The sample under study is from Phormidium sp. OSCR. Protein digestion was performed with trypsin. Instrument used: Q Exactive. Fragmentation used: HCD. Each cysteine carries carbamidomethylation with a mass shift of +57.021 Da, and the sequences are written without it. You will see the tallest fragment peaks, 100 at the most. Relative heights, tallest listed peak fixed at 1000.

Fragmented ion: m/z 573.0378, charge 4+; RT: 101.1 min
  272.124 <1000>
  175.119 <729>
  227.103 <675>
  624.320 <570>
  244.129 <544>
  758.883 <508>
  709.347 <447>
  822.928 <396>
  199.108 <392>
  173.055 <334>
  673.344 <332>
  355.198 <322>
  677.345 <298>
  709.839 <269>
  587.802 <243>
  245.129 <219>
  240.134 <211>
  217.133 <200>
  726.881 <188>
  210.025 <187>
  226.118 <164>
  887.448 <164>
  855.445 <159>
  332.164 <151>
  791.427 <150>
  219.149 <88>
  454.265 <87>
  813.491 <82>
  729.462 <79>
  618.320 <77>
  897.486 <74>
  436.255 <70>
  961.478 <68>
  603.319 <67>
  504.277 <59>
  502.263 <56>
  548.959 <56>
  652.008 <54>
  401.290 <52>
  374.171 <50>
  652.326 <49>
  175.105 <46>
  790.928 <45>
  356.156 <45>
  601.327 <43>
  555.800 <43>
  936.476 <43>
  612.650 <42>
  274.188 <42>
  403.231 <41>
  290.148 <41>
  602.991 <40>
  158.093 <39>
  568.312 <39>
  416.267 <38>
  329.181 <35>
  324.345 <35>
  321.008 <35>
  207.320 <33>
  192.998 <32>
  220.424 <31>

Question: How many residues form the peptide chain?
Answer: 20 amino acid residues.

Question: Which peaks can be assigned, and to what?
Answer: y1-NH3 (158.093) | b2 (173.055) | y1 (175.119) | internal PE-CO (199.108) | internal FP-CO (217.133) | internal PE (227.103) | a3 (244.129) | internal FP (245.129) | b3 (272.124) | y2 (290.148) | internal NTI (329.181) | internal PEK (355.198) | internal FPE (374.171) | y3 (403.231) | internal PEKV (454.265) | internal FPEK (502.263) | y4 (504.277) | y14³⁺ (548.959) | internal PEKVN (568.312) | y10²⁺ (587.802) | y5 (618.320) | y16³⁺ (624.320) | y11²⁺ (652.326) | y17³⁺ (673.344) | y12-CH4SO²⁺ (677.345) | y12²⁺ (709.347) | y13-CH4SO²⁺ (726.881) | y13²⁺ (758.883) | y14-CH4SO²⁺ (790.928) | y14²⁺ (822.928) | y15-CH4SO²⁺ (855.445) | y15²⁺ (887.448) | y8-CH4SO (897.486) | y8 (961.478)

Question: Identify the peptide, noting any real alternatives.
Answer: DGVFPEKVNEGRPM(ox)VNTIDR
Confidence: 99%
Not ruled out: none in contention